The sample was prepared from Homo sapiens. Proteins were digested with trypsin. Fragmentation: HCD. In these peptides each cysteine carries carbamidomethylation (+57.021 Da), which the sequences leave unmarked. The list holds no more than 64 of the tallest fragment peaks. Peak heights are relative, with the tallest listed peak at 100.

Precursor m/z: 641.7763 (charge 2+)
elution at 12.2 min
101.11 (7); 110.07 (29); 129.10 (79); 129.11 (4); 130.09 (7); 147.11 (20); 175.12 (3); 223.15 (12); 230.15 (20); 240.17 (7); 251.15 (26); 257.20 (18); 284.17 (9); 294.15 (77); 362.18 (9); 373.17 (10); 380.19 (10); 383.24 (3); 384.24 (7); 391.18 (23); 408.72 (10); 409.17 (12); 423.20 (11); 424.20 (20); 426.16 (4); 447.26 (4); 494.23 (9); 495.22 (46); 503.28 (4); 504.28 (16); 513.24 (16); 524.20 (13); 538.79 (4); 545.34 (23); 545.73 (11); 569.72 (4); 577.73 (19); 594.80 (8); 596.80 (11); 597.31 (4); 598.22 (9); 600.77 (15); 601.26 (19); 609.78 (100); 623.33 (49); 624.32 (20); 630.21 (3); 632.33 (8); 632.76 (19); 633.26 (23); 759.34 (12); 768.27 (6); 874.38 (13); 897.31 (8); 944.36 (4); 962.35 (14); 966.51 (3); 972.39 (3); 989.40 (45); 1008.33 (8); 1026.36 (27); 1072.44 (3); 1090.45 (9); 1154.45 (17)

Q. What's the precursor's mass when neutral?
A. Take the m/z, subtract 1.00728, multiply what remains by 2, and you get 1281.538 Da.

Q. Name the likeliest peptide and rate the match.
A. KKEEEDDDM(ox)K
Match confidence: 0.99

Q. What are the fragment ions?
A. [(101.11, "a1"), (129.10, "y1-H2O"), (130.09, "y1-NH3"), (147.11, "y1"), (230.15, "y2-CH4SO"), (240.17, "b2-NH3"), (257.20, "b2"), (294.15, "y2"), (409.17, "y3"), (524.20, "y4"), (545.73, "y9-CH4SO^2"), (577.73, "y9^2"), (609.78, "prec-CH4SO^2"), (632.76, "prec-H2O^2"), (633.26, "prec-NH3^2"), (759.34, "b6"), (768.27, "y6"), (874.38, "b7"), (897.31, "y7"), (962.35, "y8-CH4SO"), (989.40, "b8"), (1026.36, "y8"), (1072.44, "b9-CH4SO"), (1090.45, "y9-CH4SO"), (1154.45, "y9")]

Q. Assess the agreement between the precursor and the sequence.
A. The calculated value is m/z 641.7770, and the resulting error is -1.1 ppm.

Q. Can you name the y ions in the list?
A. y1, y2, y3, y4, y6, y7, y8 and y9.